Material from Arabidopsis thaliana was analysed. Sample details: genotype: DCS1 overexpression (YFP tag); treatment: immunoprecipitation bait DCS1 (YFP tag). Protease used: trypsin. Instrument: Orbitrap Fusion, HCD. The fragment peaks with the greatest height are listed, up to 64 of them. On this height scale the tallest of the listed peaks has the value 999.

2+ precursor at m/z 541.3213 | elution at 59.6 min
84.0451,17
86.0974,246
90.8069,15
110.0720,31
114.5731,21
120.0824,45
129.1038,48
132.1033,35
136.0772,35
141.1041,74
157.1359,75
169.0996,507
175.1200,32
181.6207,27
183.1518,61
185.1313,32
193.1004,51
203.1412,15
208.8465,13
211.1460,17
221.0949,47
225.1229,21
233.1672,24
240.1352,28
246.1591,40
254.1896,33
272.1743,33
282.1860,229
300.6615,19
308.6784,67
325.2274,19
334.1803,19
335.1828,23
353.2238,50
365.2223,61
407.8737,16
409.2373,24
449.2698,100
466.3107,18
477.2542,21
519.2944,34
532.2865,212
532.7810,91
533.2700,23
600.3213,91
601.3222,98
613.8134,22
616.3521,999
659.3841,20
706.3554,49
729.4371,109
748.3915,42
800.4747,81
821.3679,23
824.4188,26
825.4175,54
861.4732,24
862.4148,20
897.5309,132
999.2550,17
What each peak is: y1 +R at 175.1200, y2 +A at 246.1591, y5 +SVS at 519.2944, y6 +P at 616.3521, y6^2+ at 308.6784, y7 +I at 729.4371, y7^2+ at 365.2223, y8 +A at 800.4747, y9 +P at 897.5309, y9^2+ at 449.2698, b2 +LA at 185.1313, b3 +P at 282.1860, b4 +A at 353.2238, b5 +I at 466.3107, a2 at 157.1359, a3 at 254.1896, a4 at 325.2274, AP-28 internal at 141.1041, AP internal at 169.0996, IP-28 internal at 183.1518, IP internal at 211.1460, imm(L/I) at 86.0974
Candidates:
- LAPAIPSVSAR, 99%
Mods: none
Chemical formula: C48H84N14O14
Monoisotopic mass: 1080.6291 Da
Error: -1.0 ppm
Intensity explained: 68%
Bond coverage: 7 of 10
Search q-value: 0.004
Source protein: Dicarboxylate transporter 1, chloroplastic (DIT1, Q9LXV3)
Residues: 218-228
Precursor neutral mass: 1080.628 Da
Residues the ladder does not order: L1-A2, S7-S9